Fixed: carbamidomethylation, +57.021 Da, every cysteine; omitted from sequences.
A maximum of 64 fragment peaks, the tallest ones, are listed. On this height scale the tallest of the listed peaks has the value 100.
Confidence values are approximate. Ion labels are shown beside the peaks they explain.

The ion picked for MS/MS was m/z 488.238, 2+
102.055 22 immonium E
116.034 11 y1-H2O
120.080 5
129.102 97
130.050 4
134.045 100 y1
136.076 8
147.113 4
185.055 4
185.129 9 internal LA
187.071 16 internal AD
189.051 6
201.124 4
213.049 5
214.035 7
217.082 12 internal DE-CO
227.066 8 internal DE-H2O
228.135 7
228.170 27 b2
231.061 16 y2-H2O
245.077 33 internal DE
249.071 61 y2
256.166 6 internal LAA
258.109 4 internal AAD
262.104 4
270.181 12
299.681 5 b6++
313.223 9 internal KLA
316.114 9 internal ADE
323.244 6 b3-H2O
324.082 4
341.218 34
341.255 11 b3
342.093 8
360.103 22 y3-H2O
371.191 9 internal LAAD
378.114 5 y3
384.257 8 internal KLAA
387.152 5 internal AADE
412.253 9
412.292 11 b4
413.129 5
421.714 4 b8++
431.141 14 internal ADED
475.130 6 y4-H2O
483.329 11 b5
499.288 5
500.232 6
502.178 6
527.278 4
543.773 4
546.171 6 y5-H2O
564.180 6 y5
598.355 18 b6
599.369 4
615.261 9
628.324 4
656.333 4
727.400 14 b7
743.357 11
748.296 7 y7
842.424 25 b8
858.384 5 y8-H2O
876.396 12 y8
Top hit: VKLAADEDD
Est. probability: 0.99
Bond coverage: 8 of 8

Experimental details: Origin (species): Homo sapiens. Sample details: material: breast tumour tissue (FFPE) spiked with super-SILAC mix. MS/MS fragmentation: HCD.